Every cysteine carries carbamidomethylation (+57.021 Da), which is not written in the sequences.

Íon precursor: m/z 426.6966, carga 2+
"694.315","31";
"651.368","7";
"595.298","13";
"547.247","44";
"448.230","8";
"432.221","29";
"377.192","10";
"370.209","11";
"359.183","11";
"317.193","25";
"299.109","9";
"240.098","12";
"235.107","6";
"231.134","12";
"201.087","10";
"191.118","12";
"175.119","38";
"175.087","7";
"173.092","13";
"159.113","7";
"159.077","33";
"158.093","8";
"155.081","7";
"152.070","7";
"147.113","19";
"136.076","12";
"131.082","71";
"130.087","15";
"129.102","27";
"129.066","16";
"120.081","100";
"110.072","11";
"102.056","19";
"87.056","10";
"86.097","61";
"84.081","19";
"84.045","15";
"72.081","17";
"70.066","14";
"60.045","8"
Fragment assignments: 60.045 = a1 | 120.081 = F immonium | 131.082 = a2 | 158.093 = y1-17 | 159.077 = b2 | 175.119 = y1 | 317.193 = y3 | 432.221 = y4 | 547.247 = y5 | 694.315 = y6
Best hit: SAFDDAAR - confident, 99%
Modifications: none | Intensity explained: 48% | Bonds covered: 5 of 7 | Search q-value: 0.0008 | Protein match: 3-dehydrosphinganine reductase (CELE_Y37E11AM.3, U4PBL3) | Protein's organism: Caenorhabditis elegans | Measured neutral mass: 851.379 Da

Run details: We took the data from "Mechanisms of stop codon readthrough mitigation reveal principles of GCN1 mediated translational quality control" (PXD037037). Species in the dataset: Caenorhabditis elegans and Homo sapiens. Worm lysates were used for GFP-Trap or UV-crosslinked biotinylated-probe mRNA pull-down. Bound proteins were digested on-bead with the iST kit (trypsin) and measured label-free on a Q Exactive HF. Enzyme: trypsin. Tandem mass spectra were obtained on Q Exactive HF by means of HCD fragmentation.